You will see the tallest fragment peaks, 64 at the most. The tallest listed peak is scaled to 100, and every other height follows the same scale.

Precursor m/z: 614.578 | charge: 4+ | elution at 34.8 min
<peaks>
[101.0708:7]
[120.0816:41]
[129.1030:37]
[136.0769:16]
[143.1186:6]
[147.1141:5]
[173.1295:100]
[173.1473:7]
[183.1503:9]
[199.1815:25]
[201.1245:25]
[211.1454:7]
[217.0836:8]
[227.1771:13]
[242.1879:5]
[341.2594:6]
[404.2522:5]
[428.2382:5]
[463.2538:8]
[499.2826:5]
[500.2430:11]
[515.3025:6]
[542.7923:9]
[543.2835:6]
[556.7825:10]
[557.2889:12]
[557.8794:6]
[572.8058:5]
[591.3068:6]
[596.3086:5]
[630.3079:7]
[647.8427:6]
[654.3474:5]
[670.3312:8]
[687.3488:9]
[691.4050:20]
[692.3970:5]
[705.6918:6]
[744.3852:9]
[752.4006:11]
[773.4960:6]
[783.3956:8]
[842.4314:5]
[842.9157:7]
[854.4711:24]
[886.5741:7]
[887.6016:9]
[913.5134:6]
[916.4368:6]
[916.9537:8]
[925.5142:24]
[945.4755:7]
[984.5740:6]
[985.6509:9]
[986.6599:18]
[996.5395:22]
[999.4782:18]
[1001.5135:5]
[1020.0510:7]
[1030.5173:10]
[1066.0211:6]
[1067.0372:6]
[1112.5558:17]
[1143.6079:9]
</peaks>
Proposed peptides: {"TVTDIGRTPEELFAAYSTVKEK": "90%"}
Molecular formula: C109H175N27O37; Calculated mass: 2454.2642 Da; Explained intensity: 50%; Bond coverage: 9 of 21; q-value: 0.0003
Peak annotations: {"120.08": "immonium F", "129.10": "y_1-H2O", "136.08": "immonium Y", "147.11": "y_1", "173.13": "a_2", "201.12": "b_2", "217.08": "int. TD", "404.25": "y_3", "463.25": "y_8++", "591.31": "b_11-H2O++", "647.84": "b_12-H2O++", "691.41": "y_6", "752.40": "y_20+++", "854.47": "y_7", "925.51": "y_8", "996.54": "y_9", "1020.05": "y_18++", "1143.61": "y_10"}

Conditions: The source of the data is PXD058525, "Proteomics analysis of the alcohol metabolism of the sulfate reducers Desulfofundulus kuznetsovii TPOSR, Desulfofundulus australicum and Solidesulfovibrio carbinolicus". The sample: material: cells; genotype: wild type; treatment: electron donor: methanol; dose: 20 mM; medium: sulfate basal medium with cobalt and vitamin B12; time: mid-exponential phase. Proteolysis was carried out with trypsin. Fragmentation by HCD; spectra measured on Orbitrap Exploris 480.